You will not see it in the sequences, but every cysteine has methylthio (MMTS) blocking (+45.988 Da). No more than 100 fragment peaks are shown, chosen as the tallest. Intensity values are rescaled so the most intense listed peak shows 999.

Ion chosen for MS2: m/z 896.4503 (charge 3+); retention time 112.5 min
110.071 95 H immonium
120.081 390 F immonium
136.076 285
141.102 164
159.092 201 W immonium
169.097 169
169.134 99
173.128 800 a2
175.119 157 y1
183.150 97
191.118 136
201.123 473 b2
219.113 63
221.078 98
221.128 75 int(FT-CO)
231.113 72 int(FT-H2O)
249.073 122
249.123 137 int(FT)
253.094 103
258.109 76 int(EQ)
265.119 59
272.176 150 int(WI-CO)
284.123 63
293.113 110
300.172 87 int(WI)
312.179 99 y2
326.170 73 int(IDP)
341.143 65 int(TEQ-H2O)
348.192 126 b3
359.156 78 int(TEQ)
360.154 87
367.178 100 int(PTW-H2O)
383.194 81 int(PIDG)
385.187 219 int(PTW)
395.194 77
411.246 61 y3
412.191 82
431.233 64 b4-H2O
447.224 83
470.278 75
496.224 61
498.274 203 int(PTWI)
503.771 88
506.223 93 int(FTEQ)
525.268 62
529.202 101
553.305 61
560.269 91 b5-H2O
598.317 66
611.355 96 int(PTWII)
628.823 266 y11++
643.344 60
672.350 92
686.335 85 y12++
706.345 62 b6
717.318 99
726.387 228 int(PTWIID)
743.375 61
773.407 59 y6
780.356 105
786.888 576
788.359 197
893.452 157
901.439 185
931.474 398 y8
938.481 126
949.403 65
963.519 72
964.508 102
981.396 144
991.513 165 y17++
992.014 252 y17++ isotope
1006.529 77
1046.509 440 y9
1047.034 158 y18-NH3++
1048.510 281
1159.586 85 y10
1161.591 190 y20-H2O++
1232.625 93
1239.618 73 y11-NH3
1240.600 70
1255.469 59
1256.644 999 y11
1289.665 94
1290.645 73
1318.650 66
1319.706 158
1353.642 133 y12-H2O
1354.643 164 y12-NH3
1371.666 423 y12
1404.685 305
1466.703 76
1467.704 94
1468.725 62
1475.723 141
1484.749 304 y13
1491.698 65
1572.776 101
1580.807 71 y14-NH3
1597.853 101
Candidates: {"TVFTEQPTWIIDPIDGTTNFVHR": "99%"}
Mods: none
Elemental formula: C123H183N31O37
Calculated mass: 2686.3391 Da
Precursor error: -3.7 ppm
Explained intensity: 58%
Bonds covered: 13 of 22
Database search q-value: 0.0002
Measured neutral mass: 2686.329 Da

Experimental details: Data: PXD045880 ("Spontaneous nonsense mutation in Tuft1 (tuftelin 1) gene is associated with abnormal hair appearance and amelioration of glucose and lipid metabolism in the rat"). This sample is of Rattus norvegicus origin. The sample: strain: BXH6 recombinant inbred; material: liver; genotype: Tuft1 nonsense mutant. Enzyme: trypsin. Instrument: Orbitrap Exploris 480 (fragmentation by HCD).